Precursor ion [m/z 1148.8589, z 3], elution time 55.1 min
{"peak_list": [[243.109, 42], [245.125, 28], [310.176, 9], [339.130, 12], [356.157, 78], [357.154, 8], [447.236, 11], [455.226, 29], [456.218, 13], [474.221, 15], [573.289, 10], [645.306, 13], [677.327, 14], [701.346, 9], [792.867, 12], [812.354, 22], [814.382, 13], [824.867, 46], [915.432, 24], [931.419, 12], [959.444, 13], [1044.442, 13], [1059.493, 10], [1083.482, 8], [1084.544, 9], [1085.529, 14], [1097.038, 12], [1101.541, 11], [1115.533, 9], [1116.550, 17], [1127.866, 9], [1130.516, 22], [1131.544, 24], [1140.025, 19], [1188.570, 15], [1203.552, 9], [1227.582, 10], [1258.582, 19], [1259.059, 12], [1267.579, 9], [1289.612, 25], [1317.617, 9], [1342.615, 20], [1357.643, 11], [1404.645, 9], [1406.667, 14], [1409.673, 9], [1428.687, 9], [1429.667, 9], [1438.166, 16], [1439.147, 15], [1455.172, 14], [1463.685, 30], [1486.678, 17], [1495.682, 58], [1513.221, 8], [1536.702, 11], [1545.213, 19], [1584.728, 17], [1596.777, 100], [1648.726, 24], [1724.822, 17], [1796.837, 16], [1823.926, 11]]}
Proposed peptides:
#1 [+43.0058]-ANQVNGNAVQLKEEEEPM[+15.9949]DTSSVTHTEHYK, probability 0.70
Ion assignments: 824.867 (y(14)++), 243.109 (int(GNA)), 1289.612 (y(11)), 915.432 (y(7)), 1648.726 (y(14)), 812.354 (b(8)), 1258.582 (y(21)-H2O++), 1486.678 (y(26)-NH3++), 1584.728 (y(14)-CH4SO), 1438.166 (y(25)++), 1796.837 (b(16)), 1188.570 (y(10)), 677.327 (y(5)), 456.218 (b(4)), 645.306 (y(11)++), 814.382 (y(6)), 1259.059 (y(21)-NH3++), 792.867 (y(14)-CH4SO++), 1101.541 (y(9)), 447.236 (y(3)), 1409.673 (y(24)++), 1404.645 (y(12)), 310.176 (y(2)), 1267.579 (y(21)++), 1203.552 (y(20)++), 1429.667 (y(25)-NH3++), 357.154 (b(3))

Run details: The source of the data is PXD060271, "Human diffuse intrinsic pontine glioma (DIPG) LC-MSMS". The origin of the sample is Homo sapiens. Sample details: material: cells; extract: anti-Flag immunoprecipitation. The digest was prepared with trypsin. Precursors were fragmented using HCD; instrument: Q Exactive HF.